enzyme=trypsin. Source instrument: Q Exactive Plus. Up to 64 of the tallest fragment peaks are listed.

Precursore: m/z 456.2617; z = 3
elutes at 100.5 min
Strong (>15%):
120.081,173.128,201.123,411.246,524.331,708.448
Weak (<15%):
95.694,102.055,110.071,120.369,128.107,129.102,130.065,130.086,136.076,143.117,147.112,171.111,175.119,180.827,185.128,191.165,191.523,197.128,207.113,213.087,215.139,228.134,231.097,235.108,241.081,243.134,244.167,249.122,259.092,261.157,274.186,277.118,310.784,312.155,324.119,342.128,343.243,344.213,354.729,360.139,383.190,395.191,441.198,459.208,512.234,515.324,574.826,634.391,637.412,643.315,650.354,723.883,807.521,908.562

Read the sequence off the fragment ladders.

The 3+ precursor ion, m/z 456.2617, has neutral mass 1365.763 Da.

Starting from water plus a proton (19.018), the y series reads from the C-terminus:
y1 175.119: +156.101 = R
y2 274.186: +99.067 = V
y3 411.246: +137.060 = H
y4 524.331: +113.085 = L/I
y5 637.412: +113.081 = L/I
y6 708.448: +71.036 = A
y7 807.521: +99.073 = V
y8 908.562: +101.041 = T
From the last y ion to the whole peptide (MH+): 458.21 = a gap that this step does not resolve

b fragments, read from the N-terminus, starting with one proton (1.007):
b2 201.123: +200.116 = a gap consistent with L/I + S, or T + V
b4 459.208: +258.085 = maybe E + E

Result: (200.116 Da)(258.085 Da)TVALLHVR, incomplete where a mass is shown. Any L could be I.

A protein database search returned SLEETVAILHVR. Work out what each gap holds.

SL accounts for the 200.116 gap (calc. 200.116).
EE accounts for the 258.085 gap (calc. 258.085).
The whole peptide comes to 1365.762 Da, against 1365.763 measured.

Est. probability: 0.99
Fragment assignments:
m/z 102.06: imm. E
m/z 110.07: imm. H
m/z 143.12: int VA-CO
m/z 171.11: int VA
m/z 173.13: a2
m/z 175.12: y1
m/z 185.13: int AI
m/z 201.12: b2
m/z 213.09: int ET-H2O
m/z 215.14: int LE-CO
m/z 231.10: int ET
m/z 241.08: int EE-H2O
m/z 243.13: int LE
m/z 259.09: int EE
m/z 274.19: y2
m/z 312.16: b3-H2O
m/z 342.13: int EET-H2O
m/z 354.73: y6(2+)
m/z 360.14: int EET
m/z 411.25: y3
m/z 441.20: b4-H2O
m/z 459.21: b4
m/z 524.33: y4
m/z 574.83: y10-H2O(2+)
m/z 637.41: y5
m/z 708.45: y6
m/z 807.52: y7
m/z 908.56: y8